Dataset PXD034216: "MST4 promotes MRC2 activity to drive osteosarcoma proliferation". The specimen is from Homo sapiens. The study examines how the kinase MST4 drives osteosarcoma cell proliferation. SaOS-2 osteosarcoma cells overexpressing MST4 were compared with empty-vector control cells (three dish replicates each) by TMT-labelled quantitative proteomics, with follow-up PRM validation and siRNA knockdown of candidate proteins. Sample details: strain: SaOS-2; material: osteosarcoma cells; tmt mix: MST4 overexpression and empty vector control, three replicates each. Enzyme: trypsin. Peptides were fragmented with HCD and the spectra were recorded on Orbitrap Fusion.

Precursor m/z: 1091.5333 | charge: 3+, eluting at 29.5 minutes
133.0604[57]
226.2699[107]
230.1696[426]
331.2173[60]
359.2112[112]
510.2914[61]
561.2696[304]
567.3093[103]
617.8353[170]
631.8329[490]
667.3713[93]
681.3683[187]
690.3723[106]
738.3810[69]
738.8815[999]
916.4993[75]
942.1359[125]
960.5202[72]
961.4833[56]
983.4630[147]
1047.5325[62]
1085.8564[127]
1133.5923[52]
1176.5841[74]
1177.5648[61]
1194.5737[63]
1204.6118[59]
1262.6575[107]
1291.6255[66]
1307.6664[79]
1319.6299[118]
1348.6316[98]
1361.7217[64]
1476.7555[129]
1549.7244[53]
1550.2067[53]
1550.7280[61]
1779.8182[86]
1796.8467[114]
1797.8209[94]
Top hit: [TMT6plex]-ESDTK[TMT6plex]NEVN[Deamidated]GTSEDIK[TMT6plex]SEGDTQSN
Chance of being right: 0.90
Alternatives: n/a
Modifications: a TMT 6/10/11-plex tag on the N-terminus, a TMT 6/10/11-plex tag on K5, deamidation on N9 and a TMT 6/10/11-plex tag on K16 | Calculated mass: 3271.5784 Da | Error: -0.1 ppm | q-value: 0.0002 | Source protein: Luc7-like protein 3 (LUC7L3, O95232) | Position in protein: 409-432 | Organism: Homo sapiens | Measured neutral mass: 3271.578 Da | Residues the ladder does not order: S2-D3, T4-K5, G10-D14, K16-S23
Ions assigned: [(133.0604, "y1"), (230.1696, "whole tag"), (331.2173, "a1"), (359.2112, "b1"), (510.2914, "b5(2+)"), (561.2696, "b3"), (567.3093, "b6(2+)"), (631.8329, "b7(2+)"), (681.3683, "b8(2+)"), (738.8815, "b9(2+)"), (983.4630, "b14(2+)"), (1085.8564, "p-NH3(3+)"), (1194.5737, "y9"), (1262.6575, "b7"), (1307.6664, "y10"), (1361.7217, "b8"), (1476.7555, "b9"), (1779.8182, "y15-NH3"), (1796.8467, "y15")]